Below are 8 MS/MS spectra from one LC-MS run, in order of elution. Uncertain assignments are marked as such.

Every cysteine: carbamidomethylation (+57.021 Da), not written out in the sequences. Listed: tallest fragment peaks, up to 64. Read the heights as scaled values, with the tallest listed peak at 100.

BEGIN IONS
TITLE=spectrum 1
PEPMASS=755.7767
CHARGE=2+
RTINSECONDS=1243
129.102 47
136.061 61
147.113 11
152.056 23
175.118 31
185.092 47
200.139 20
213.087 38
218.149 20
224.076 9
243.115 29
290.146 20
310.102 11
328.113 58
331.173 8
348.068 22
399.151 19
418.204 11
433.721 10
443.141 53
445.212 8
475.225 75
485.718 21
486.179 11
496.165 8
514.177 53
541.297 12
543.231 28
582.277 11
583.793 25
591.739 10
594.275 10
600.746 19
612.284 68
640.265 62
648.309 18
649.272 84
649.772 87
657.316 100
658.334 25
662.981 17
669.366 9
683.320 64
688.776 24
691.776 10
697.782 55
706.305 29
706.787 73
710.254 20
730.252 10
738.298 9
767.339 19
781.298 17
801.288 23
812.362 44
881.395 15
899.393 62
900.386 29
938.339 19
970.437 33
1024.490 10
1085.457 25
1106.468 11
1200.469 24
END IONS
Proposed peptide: DPDDASEAHGSSS[Phospho]R
Estimated confidence: tentative
Could also be: DPDDASEAHGSS[Phospho]SR (speculative); DPDDASEAHGS[Phospho]SSR (speculative)
The site of the modification is ambiguous.
Identified fragments under the best match: 175.12: y1+; 185.09: a2+; 213.09: b2+; 310.10: b3-H2O+; 328.11: b3+; 331.17: y3-H3PO4+; 399.15: internal PDDA; 418.20: y4-H3PO4+; 443.14: b4+; 475.23: y5-H3PO4+; 485.72: y10-H3PO4++; 486.18: a5+; 496.17: b5-H2O+; 514.18: b5+; 543.23: y11-H3PO4++; 600.75: y12-H3PO4++; 612.28: y6-H3PO4+; 649.27: y13-H3PO4++; 649.77: y13-H3PO4++ isotope; 683.32: y7-H3PO4+; 706.79: precursor-H3PO4++; 710.25: y6+; 730.25: b7+; 781.30: y7+; 801.29: b8+; 812.36: y8-H3PO4+; 899.39: y9-H3PO4+; 938.34: b9+; 970.44: y10-H3PO4+; 1085.46: y11-H3PO4+

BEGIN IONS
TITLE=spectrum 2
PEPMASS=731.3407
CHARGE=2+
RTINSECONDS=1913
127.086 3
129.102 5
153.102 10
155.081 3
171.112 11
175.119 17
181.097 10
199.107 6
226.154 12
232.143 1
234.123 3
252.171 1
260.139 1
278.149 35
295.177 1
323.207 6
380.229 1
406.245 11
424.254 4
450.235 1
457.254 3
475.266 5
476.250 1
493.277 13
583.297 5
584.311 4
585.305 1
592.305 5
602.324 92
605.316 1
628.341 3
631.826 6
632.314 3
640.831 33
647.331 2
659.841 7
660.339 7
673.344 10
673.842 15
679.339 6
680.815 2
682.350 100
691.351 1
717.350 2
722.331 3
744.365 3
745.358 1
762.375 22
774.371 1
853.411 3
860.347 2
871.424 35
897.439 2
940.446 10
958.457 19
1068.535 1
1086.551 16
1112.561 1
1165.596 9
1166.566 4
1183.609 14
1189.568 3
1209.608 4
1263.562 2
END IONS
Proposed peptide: T[Phospho]PPKSPGDPSKDR
Estimated confidence: firm
Identified fragments: 127.09: internal PG-CO; 155.08: internal PG; 175.12: y1+; 181.10: b2-H3PO4+; 226.15: internal PK; 278.15: b3-H3PO4+; 323.21: internal PPK; 406.25: b4-H3PO4+; 493.28: b5-H3PO4+; 583.30: y11-H2O++; 584.31: y5-H2O+; 592.31: y11++; 602.32: y5+; 631.83: y12-H2O++; 632.31: y12-NH3++; 640.83: y12++; 682.35: precursor-H3PO4++; 717.35: y6+; 722.33: precursor-H2O++; 762.38: b8-H3PO4+; 774.37: y7+; 853.41: y8-H2O+; 860.35: b8+; 871.42: y8+; 940.45: y9-H2O+; 958.46: y9+; 1068.54: y10-H2O+; 1086.55: y10+; 1165.60: y11-H2O+; 1166.57: y11-NH3+; 1183.61: y11+

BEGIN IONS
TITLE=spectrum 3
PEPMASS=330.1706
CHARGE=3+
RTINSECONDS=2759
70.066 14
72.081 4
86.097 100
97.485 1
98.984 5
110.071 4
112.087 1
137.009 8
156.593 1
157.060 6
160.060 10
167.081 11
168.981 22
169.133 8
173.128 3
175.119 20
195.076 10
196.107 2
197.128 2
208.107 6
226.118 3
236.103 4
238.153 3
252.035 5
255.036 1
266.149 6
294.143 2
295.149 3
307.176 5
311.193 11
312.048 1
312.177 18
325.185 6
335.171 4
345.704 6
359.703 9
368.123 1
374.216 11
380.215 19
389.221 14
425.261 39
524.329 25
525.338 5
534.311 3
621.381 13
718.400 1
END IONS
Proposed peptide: LSS[Phospho]PVLHR
Estimated confidence: good
Could also be: LS[Phospho]SPVLHR (speculative)
The site of the modification is ambiguous.
Identified fragments under the best match: 70.07: imm(P); 72.08: imm(V); 86.10: imm(L/I); 110.07: imm(H); 112.09: imm(R-NH3); 156.59: y2++; 169.13: internal PV-CO; 173.13: a2+; 175.12: y1+; 197.13: internal PV; 255.04: internal SS[Phospho]; 295.15: y2-NH3+; 311.19: y5++; 312.18: y2+; 345.70: y6-H3PO4++; 368.12: b3+; 389.22: y7-H3PO4++; 425.26: y3+; 524.33: y4+; 621.38: y5+

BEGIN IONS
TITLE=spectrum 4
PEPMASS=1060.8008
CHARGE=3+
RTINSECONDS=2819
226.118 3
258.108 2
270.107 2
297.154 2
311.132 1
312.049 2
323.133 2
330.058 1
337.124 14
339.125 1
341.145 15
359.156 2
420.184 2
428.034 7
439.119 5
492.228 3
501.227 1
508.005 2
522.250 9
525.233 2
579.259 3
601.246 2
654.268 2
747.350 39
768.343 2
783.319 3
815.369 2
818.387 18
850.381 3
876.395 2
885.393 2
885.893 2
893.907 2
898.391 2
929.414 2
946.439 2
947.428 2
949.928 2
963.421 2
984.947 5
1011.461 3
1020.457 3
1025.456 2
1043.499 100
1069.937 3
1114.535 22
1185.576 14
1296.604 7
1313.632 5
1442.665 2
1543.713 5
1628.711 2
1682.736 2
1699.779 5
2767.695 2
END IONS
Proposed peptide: AGET[Phospho]PSEEKKGEGDAATEQAAPQAPASSEEK
Estimated confidence: fair
Could also be: AGETPS[Phospho]EEKKGEGDAATEQAAPQAPASSEEK (speculative)
The site of the modification is ambiguous.
Identified fragments under the best match: 226.12: internal PQ; 258.11: b3+; 297.15: internal APQ; 341.15: b4-H3PO4+; 359.16: internal TEQ; 439.12: b4+; 492.23: y4+; 522.25: y10++; 525.23: b6-H3PO4+; 579.26: y5+; 601.25: internal PASSEE; 654.27: b7-H3PO4+; 747.35: y7+; 783.32: b8-H3PO4+; 818.39: y8+; 885.39: b18-H3PO4++; 885.89: b18-H3PO4++ isotope; 929.41: y19++; 946.44: y9+; 984.95: b20-H3PO4++; 1020.46: b21-H3PO4++; 1043.50: y10+; 1114.54: y11+; 1185.58: y12+; 1296.60: y13-NH3+; 1313.63: y13+; 1442.67: y14+; 1543.71: y15+

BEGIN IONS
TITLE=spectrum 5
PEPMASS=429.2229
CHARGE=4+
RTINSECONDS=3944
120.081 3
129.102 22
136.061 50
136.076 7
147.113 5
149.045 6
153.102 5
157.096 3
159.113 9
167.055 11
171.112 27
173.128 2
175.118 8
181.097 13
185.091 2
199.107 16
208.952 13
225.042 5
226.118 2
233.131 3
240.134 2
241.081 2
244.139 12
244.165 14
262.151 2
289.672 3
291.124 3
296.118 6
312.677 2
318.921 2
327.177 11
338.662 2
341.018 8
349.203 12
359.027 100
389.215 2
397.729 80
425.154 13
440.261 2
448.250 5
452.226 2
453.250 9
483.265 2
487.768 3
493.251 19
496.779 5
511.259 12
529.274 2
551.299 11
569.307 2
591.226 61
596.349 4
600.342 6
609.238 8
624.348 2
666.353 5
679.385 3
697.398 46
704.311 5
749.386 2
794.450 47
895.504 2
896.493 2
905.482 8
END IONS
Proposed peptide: SRT[Phospho]PSLPTPPAREPK
Estimated confidence: good
Identified fragments: 129.10: y1-H2O+; 147.11: y1+; 157.10: internal PS-CO; 171.11: internal PT-CO; 181.10: internal PT-H2O; 185.09: internal PS; 199.11: internal PT; 244.14: b2+; 244.17: y2+; 296.12: b5-H2O++; 312.68: b6-H3PO4++; 327.18: b3-H3PO4+; 349.20: y6++; 389.22: y7-NH3++; 397.73: y7++; 425.15: b3+; 448.25: y8++; 496.78: y9++; 511.26: b5-H3PO4+; 591.23: b5-H2O+; 600.34: y5+; 609.24: b5+; 624.35: b6-H3PO4+; 679.39: y6-H2O+; 697.40: y6+; 704.31: b6-H2O+; 794.45: y7+; 895.50: y8+

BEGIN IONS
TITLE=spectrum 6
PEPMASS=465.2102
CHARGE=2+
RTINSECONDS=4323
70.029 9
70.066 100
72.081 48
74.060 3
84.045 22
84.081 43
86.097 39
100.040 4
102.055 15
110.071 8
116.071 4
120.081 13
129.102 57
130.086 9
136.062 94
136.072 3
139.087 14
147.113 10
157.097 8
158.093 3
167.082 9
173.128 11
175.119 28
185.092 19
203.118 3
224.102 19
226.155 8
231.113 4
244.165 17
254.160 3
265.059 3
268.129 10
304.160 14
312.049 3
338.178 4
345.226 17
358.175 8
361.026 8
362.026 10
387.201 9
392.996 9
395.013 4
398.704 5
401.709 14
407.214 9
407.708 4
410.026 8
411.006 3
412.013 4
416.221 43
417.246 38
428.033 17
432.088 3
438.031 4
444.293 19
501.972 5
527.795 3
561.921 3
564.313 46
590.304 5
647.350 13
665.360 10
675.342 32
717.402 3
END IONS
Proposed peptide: S[Phospho]PTFLER
Estimated confidence: firm
Identified fragments: 70.07: imm(P); 74.06: imm(T); 84.05: imm(E-H2O); 86.10: imm(L/I); 102.06: imm(E); 120.08: imm(F); 158.09: y1-NH3+; 167.08: b2-H3PO4+; 175.12: y1+; 265.06: b2+; 268.13: b3-H3PO4+; 304.16: y2+; 416.22: precursor-H3PO4++; 417.25: y3+; 564.31: y4+; 647.35: y5-H2O+; 665.36: y5+

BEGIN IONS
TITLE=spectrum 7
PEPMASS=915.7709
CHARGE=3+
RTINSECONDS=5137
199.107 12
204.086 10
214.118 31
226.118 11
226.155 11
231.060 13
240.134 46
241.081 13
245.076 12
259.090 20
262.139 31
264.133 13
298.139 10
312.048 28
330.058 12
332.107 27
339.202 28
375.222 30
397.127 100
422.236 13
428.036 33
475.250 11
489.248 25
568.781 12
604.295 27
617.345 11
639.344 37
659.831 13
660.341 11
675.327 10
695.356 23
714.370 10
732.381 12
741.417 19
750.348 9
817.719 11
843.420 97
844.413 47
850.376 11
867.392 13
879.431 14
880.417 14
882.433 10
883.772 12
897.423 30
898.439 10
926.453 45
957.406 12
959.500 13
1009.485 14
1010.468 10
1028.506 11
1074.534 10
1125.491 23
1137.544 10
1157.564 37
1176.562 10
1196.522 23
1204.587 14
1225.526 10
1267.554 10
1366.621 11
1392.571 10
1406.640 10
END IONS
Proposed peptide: EEPKQADVPAAVTAAAATT[Phospho]PAAEDAAAK
Estimated confidence: good
Identified fragments: 214.12: internal AAA; 240.13: internal PAA; 241.08: b2-H2O+; 259.09: b2+; 298.14: b5-NH3++; 339.20: internal VPAA; 475.25: y5+; 568.78: b11++; 604.30: y6+; 639.34: internal PKQADV; 659.83: b13-H2O++; 675.33: y7+; 695.36: b14-H2O++; 843.42: y9+; 867.39: y19-H2O++; 879.43: b8-H2O+; 880.42: b8-NH3+; 897.42: b8+; 926.45: y10-H3PO4+; 1125.49: y11+; 1196.52: y12+; 1267.55: y13+

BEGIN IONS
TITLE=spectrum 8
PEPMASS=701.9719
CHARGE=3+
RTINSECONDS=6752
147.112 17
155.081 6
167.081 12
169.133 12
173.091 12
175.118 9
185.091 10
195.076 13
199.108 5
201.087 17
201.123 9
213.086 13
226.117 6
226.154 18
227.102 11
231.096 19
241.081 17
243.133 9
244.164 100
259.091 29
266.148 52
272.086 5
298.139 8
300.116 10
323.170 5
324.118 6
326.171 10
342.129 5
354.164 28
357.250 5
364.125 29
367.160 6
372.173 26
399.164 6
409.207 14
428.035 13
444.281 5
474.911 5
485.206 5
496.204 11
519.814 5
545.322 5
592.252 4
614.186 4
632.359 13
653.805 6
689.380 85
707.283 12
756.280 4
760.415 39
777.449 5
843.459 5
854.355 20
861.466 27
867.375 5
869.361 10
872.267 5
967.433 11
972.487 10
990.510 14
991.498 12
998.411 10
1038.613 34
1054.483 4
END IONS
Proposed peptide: EELMSS[Phospho]DLEETAGSTSLPK
Estimated confidence: tentative
Could also be: EELMS[Phospho]SDLEETAGSTSLPK (tentative)
The site of the modification is ambiguous.
Identified fragments under the best match: 147.11: y1+; 155.08: internal TA-H2O; 173.09: internal TA; 201.12: internal SL; 226.15: y2-H2O+; 231.10: a2+; 241.08: b2-H2O+; 243.13: internal EL; 244.16: y2+; 259.09: b2+; 354.16: b3-H2O+; 357.25: y3+; 372.17: b3+; 444.28: y4+; 485.21: b4-H2O+; 545.32: y5+; 632.36: y6+; 689.38: y7+; 760.42: y8+; 843.46: y9-H2O+; 861.47: y9+; 872.27: b7+; 972.49: y10-H2O+; 990.51: y10+

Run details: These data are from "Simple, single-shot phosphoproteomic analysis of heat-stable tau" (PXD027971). The study covers Macaca mulatta and Rattus norvegicus. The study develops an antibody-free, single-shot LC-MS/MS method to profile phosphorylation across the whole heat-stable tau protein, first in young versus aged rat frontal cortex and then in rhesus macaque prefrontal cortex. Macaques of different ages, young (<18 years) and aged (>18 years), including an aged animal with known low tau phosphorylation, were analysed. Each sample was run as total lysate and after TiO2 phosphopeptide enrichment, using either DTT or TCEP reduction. Experimental condition: material: dorsolateral prefrontal cortex; time: 28.6 years of age; age group: aged; extract: heat-stable fraction, TiO2 phosphopeptide enrichment. Digestion protease: trypsin. Mass spectrometer used: Q Exactive.